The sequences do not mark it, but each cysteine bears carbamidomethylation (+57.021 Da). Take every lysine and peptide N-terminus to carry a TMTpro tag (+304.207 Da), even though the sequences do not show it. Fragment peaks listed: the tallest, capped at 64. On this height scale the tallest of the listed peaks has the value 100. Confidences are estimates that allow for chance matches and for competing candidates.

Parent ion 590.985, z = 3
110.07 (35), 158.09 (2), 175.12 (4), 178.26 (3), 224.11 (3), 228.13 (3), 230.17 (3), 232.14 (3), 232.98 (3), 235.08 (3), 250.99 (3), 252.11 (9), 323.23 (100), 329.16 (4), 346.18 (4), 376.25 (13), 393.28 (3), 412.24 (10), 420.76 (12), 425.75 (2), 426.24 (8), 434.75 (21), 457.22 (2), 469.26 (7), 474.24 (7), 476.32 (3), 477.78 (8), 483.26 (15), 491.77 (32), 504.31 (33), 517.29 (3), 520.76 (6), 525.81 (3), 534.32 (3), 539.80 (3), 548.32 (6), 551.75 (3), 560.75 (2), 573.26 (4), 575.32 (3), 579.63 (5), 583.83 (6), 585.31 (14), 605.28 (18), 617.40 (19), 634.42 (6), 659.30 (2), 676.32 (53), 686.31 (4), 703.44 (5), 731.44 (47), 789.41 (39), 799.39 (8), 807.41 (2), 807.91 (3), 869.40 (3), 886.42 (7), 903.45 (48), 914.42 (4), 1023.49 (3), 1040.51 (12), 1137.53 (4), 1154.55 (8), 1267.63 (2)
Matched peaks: 175.12 = y1+ +R | 232.14 = y2+ +G | 346.18 = y3+ +N | 474.24 = y4+ +Q | 605.28 = y5+ +M | 676.32 = y6+ +A | 789.41 = y7+ +I | 903.45 = y8+ +N | 1040.51 = y9+ +H | 520.76 = y9++ | 1154.55 = y10+ +N | 1267.63 = y11+ +I | 376.25 = b1+ +A | 504.31 = b2+ +Q | 617.40 = b3+ +I | 731.44 = b4+ +N | 434.75 = b5++ +H | 491.77 = b6++ +N | 548.32 = b7++ +I | 583.83 = b8++ +A | 158.09 = y1-NH3+ | 329.16 = y3-NH3+ | 457.22 = y4-NH3+ | 659.30 = y6-NH3+ | 886.42 = y8-NH3+ | 1023.49 = y9-NH3+ | 1137.53 = y10-NH3+ | 425.75 = b5-H2O++ | 426.24 = b5-NH3++ | 483.26 = b6-NH3++ | 539.80 = b7-NH3++ | 575.32 = b8-NH3++ | 476.32 = a2+ | 703.44 = a4+ | 585.31 = precursor-NH3+++ | 224.11 = int NH-CO | 228.13 = int IN | 252.11 = int NH | 110.07 = H immonium
Best match: AQINHNIAMQNGR
Match probability: 0.99
Chemical formula: C67[13C]7H124N24[15N]2O22S; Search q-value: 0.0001; From protein: Myozenin-2 (Myoz2, Q9JJW5); Location: 79-91; Protein's organism: Mus musculus

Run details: Species: Mus musculus. Sample details: material: heart. enzyme=trypsin. Data were collected with HCD fragmentation on Orbitrap Fusion Lumos.